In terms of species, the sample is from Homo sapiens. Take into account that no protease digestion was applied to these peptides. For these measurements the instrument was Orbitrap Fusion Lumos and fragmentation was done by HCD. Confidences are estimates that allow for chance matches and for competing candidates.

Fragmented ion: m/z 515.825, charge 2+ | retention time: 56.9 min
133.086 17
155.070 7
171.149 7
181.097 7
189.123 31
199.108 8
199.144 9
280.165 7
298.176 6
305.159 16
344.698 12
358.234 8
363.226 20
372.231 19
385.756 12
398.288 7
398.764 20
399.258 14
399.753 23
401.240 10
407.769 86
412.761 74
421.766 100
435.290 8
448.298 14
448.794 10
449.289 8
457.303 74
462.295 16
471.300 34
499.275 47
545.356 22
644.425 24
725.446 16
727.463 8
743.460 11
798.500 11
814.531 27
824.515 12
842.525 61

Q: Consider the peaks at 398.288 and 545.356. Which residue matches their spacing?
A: A difference of 147.068 is observed; it matches phenylalanine (F), residue mass 147.068.

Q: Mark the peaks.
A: 189.123 (y2 +VA), 398.288 (b3 +RIK), 545.356 (b4 +F), 743.460 (b6 +PT), 372.231 (b6(2+)), 842.525 (b7 +V), 421.766 (b7(2+)), 471.300 (b8(2+) +V), 725.446 (b6-H2O), 363.226 (b6-H2O(2+)), 824.515 (b7-H2O), 412.761 (b7-H2O(2+)), 462.295 (b8-H2O(2+)), 814.531 (a7), 171.149 (VV-CO internal), 181.097 (PT-H2O internal), 199.108 (PT internal), 199.144 (VV internal), 280.165 (PTV-H2O internal), 298.176 (PTV internal)

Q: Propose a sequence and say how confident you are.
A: RIKFPTVVA
How sure: secure, 99%
Alternatives: none found

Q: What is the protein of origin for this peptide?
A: Adenosine deaminase 2 (ADA2, Q9NZK5), residues 312 to 320.